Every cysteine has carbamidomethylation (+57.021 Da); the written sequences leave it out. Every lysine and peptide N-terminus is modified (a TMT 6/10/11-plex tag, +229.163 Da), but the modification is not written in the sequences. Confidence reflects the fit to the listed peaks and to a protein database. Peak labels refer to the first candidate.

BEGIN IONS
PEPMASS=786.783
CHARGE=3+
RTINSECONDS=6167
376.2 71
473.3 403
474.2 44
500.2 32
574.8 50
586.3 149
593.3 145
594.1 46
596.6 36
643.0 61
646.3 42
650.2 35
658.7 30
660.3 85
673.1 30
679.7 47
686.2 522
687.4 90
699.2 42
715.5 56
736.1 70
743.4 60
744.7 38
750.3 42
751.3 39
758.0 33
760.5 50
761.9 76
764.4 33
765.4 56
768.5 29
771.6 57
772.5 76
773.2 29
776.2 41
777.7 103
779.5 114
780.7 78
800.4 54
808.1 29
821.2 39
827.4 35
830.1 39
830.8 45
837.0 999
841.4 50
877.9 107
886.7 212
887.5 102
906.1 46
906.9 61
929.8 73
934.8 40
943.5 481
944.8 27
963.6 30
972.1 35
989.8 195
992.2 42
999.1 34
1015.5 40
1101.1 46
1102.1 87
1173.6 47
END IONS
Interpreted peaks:
837.0,y12(2+)
686.2,b4
943.5,b14(2+)
473.3,y2
886.7,b13(2+)
586.3,y3
593.3,b8(2+)
877.9,b13-H2O(2+)
687.4,b4 13C
376.2,y1
715.5,b10(2+)
800.4,y5
1173.6,y8
474.2,y2 13C
1015.5,y15(2+)
Likeliest peptide: VLEDVREDMLETLIPK
Confidence: secure, 99%
Elemental formula: C99[13C]8H182N22[15N]2O32S
Calculated mass: 2357.3282 Da
Explained intensity: 57%
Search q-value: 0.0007
Protein match: G-patch domain and KOW motifs-containing protein (Gpkow, Q56A08)
Protein positions: 413-428
Organism: Mus musculus
Precursor neutral mass: 2357.327 Da
Order not fixed by the main ion series: L2-D4, V5-D8, M9-L10, T12-L13

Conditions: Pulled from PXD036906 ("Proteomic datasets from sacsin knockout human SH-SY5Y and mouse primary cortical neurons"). Source species: Mus musculus. Digestion: trypsin. For these spectra the fragmentation method was CID. Expect fragment mass errors of up to 0.5 m/z.